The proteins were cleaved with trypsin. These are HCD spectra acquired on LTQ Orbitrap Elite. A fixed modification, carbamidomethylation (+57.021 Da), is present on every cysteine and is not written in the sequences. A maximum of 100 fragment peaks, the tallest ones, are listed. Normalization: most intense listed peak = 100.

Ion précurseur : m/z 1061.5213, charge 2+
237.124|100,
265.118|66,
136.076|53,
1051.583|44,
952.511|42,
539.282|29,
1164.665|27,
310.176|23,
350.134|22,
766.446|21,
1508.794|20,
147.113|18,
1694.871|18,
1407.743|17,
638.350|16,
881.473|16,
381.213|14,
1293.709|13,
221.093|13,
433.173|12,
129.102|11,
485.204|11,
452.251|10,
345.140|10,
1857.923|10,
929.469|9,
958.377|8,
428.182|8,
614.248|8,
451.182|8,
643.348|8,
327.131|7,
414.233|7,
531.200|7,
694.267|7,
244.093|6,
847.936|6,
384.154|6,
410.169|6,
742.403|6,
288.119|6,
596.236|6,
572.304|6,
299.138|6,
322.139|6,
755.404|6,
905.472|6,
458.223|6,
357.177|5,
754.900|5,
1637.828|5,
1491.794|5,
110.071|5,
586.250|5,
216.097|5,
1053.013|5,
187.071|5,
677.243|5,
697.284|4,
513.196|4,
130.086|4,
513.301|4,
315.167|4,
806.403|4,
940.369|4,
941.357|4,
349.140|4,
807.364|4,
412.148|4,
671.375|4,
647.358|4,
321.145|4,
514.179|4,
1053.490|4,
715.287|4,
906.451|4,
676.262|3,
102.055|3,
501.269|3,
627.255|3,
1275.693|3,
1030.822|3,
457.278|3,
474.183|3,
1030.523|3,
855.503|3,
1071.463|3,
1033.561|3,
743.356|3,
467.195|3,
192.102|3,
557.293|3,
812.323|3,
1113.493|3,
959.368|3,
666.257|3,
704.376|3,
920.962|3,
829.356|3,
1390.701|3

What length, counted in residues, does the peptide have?
19 residues long.

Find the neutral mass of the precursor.
2121.028 Da, calculated as (m/z − 1.00728) × 2.

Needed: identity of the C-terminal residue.
Lysine (K).

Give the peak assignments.
y1 (147.11) | y2 (310.18) | y3 (381.21) | y4 (452.25) | y5 (539.28) | y6 (638.35) | y7 (766.45) | y12 (1293.71) | y12^2 (647.36) | y13 (1407.74) | y13^2 (704.38) | y14 (1508.79) | y14^2 (754.90) | y15 (1637.83) | y16 (1694.87) | y16^2 (847.94) | y17 (1857.92) | y17^2 (929.47) | b2 (265.12) | b3 (428.18) | b4 (485.20) | b5 (614.25) | b6 (715.29) | y1-18 (129.10) | y1-17 (130.09) | y12-18 (1275.69) | y17-17^2 (920.96) | b3-18 (410.17) | b4-18 (467.20) | b5-18 (596.24) | b6-18 (697.28) | a2 (237.12) | a5 (586.25) | p-17^2 (1053.01) | internal-GE (187.07) | internal-TN (216.10) | internal-YG (221.09) | internal-GET (288.12) | internal-YY-28 (299.14) | internal-YY (327.13) | internal-ETN (345.14) | internal-YGE (350.13) | internal-YYG (384.15) | internal-YGET (451.18) | internal-YYGE (513.20) | imm(E) (102.06) | imm(Y) (136.08) | y14^2 M+1 (755.40)

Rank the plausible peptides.
TYYGETNDIVAEKVSAAYK
Certainty: 0.99
Not ruled out: none in contention

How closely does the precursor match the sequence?
Calculated m/z 1061.5206 implies an error of +0.7 ppm.

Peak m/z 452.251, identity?
At m/z 452.251: y4, corresponding to the last 4 residues (AAYK), charge 1+.

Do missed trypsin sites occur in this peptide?
1, on the C-terminal side of K13.